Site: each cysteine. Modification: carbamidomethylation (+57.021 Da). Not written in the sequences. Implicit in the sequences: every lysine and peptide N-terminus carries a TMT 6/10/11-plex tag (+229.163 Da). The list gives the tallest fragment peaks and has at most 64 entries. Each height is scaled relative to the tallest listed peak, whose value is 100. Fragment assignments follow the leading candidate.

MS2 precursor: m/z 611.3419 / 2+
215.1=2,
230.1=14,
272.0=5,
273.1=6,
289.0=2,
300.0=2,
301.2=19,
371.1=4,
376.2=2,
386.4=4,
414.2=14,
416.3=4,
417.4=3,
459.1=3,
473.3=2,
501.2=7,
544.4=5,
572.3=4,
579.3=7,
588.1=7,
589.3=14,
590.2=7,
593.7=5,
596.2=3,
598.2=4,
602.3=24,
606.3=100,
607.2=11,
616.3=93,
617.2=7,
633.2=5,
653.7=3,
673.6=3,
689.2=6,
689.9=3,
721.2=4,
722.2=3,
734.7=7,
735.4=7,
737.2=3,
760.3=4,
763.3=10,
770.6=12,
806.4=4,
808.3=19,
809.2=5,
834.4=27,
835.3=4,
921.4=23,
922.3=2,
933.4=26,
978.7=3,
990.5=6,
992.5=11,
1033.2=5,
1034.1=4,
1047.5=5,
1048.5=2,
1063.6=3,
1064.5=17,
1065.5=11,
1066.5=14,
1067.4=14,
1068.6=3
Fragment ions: 289.0 = y3, 230.1 = y5 2+, 606.3 = y6, 808.3 = y8, 921.4 = y9, 301.2 = b1, 414.2 = b2, 501.2 = b3, 616.3 = b4, 763.3 = b5, 834.4 = b6, 933.4 = b7, 990.5 = b8, 1047.5 = b9, 215.1 = y2-NH3, 272.0 = y3-NH3, 371.1 = y4-NH3, 589.3 = y6-NH3, 598.2 = b4-H2O, 273.1 = a1, 473.3 = a3, 806.4 = a6, 602.3 = prec-H2O 2+, 590.2 = y6-NH3 isotope, 607.2 = y6 isotope, 617.2 = b4 isotope, 809.2 = y8 isotope, 835.3 = b6 isotope, 922.3 = y9 isotope, 1048.5 = b9 isotope
Sequence: AISDFAVGGR
Estimated confidence: 0.99
Calculated monoisotopic mass: 1220.6716 Da
Cleavages seen: 9 of 9
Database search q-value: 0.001
Protein: Laminin subunit gamma-1 (LAMC1, P11047)
Measured neutral mass: 1220.669 Da
Residues the ladder does not order: none

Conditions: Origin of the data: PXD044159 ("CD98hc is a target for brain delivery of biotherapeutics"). Material from Homo sapiens was analysed. The sample was digested using trypsin. Acquisition: CID on Orbitrap Fusion. The fragment scans are low resolution (about ±0.5 m/z).